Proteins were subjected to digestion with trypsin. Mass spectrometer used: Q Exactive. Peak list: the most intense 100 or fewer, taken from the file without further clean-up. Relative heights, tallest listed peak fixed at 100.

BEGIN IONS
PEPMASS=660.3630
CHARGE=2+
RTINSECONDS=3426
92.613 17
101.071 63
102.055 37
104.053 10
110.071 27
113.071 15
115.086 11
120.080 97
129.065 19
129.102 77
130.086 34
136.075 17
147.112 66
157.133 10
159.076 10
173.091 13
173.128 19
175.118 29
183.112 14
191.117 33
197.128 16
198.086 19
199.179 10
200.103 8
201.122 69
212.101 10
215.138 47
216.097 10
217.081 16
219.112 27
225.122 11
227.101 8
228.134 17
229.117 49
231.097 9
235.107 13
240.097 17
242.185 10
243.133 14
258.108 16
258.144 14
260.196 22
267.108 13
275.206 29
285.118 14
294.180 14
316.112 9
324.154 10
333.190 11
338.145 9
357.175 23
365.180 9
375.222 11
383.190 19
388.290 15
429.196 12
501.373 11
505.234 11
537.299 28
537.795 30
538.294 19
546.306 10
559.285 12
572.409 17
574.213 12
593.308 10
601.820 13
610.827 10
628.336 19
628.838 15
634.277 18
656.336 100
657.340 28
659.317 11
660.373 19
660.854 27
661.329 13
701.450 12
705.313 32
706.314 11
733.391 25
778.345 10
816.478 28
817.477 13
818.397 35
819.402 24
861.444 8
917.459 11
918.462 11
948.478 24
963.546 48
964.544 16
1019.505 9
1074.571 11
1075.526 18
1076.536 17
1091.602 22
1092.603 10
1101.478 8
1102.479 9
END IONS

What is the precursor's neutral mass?
1318.711 Da, the result of (m/z minus 1.00728) times 2.

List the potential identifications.
  VEQFDEALIKK [99%]

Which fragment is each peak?
imm. Q	101.071
imm. E	102.055
imm. F	120.080
y1-H2O	129.102
y1-NH3	130.086
y1	147.112
a2	201.122
b2	229.117
y2	275.206
internal DEA	316.112
b3	357.175
y3	388.290
internal DEAL	429.196
y4	501.373
y9-H2O²⁺	537.299
y9-NH3²⁺	537.795
y9-NH3²⁺ 13C	538.294
y9²⁺	546.306
y5	572.409
y10-H2O²⁺	601.820
y10²⁺	610.827
y6	701.450
y7	816.478
y7 13C	817.477
y8	963.546
y8 13C	964.544
y9-NH3	1074.571
y9	1091.602
y9 13C	1092.603

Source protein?
E1 ubiquitin-activating enzyme (uba1, A0A671UQN0), residues 408 to 418.